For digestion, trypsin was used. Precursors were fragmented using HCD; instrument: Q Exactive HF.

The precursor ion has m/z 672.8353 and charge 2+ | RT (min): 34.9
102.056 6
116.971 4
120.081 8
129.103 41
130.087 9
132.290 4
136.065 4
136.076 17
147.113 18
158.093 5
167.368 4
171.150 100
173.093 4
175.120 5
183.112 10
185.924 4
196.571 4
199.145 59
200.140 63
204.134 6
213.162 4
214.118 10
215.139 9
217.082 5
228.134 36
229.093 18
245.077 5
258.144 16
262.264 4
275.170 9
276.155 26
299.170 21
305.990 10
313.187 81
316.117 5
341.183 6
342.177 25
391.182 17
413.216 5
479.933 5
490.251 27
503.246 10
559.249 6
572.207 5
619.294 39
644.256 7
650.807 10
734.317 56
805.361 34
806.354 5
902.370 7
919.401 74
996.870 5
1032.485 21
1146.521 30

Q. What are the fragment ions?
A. y1 +K 147.113, y2 +E 276.155, y3 +D 391.182, y4 +V 490.251, y5 +E 619.294, y6 +N(deam) 734.317, y7 +A 805.361, y8 +N 919.401, y9 +I 1032.485, y10 +N 1146.521, b2 +VV 199.145, b3 +N 313.187, y1-H2O 129.103, y1-NH3 130.087, y2-H2O 258.144, y8-NH3 902.370, a2 171.150, internal NI-CO 200.140, internal VN 214.118, internal N(deam)E-CO 217.082, internal NI 228.134, internal N(deam)E 245.077, internal INA 299.170, internal NIN 342.177, internal NINA 413.216, immonium E 102.056

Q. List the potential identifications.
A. VVNINAN(deam)EVDEK
How sure: 99%

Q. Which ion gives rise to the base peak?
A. Assignment for m/z 171.150: a2, i.e. the first 2 residues (VV), charge 1+, minus CO.

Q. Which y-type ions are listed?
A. y1, y2, y3, y4, y5, y6, y7, y8, y9 and y10.

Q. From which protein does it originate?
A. Aminotransferase (CD630_25150, Q182K1), residues 226 to 237.